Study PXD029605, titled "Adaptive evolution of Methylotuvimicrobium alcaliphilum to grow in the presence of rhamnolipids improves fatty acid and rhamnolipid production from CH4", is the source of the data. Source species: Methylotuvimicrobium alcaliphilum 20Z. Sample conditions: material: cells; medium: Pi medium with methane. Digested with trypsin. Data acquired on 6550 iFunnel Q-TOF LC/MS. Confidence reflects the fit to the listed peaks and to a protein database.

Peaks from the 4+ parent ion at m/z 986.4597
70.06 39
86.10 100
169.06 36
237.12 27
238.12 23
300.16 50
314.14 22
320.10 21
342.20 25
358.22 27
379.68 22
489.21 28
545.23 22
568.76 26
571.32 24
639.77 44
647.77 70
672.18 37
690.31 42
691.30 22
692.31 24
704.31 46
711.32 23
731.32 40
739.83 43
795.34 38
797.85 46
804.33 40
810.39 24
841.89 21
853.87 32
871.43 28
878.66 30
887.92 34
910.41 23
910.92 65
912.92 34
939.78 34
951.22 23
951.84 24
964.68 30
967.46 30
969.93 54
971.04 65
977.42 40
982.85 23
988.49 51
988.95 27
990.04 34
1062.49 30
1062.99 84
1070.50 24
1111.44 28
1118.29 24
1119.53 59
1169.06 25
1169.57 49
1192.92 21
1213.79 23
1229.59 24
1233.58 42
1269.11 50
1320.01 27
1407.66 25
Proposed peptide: ANSGHPGAPMGMADIAEVLWNDFLQHNPTNPNWANR
Conf.: 60%
Other possibilities: anything else - 40%
Measured neutral mass: 3941.810 Da
Peak assignments:
70.06 39 Imm-P
86.10 100 Imm-L/I
169.06 36 b2-NH3
237.12 27 ?
238.12 23 ?
300.16 50 int(ADI)
314.14 22 ?
320.10 21 ?
342.20 25 int(EVL)
358.22 27 ?
379.68 22 ?
489.21 28 b11++
545.23 22 ?
568.76 26 ?
571.32 24 ?
639.77 44 ?
647.77 70 b14++
672.18 37 ?
690.31 42 ?
691.30 22 ?
692.31 24 b8
704.31 46 b15++
711.32 23 ?
731.32 40 b16-NH3++
739.83 43 b16++
795.34 38 b17-H2O++
797.85 46 ?
804.33 40 b17++
810.39 24 ?
841.89 21 ?
853.87 32 b18++
871.43 28 y7
878.66 30 ?
887.92 34 ?
910.41 23 b19++
910.92 65 ?
912.92 34 ?
939.78 34 ?
951.22 23 ?
951.84 24 ?
964.68 30 ?
967.46 30 ?
969.93 54 ?
971.04 65 ?
977.42 40 b11
982.85 23 ?
988.49 51 ?
988.95 27 ?
990.04 34 ?
1062.49 30 y17++
1062.99 84 ?
1070.50 24 ?
1111.44 28 ?
1118.29 24 ?
1119.53 59 ?
1169.06 25 ?
1169.57 49 ?
1192.92 21 ?
1213.79 23 ?
1229.59 24 ?
1233.58 42 ?
1269.11 50 ?
1320.01 27 ?
1407.66 25 ?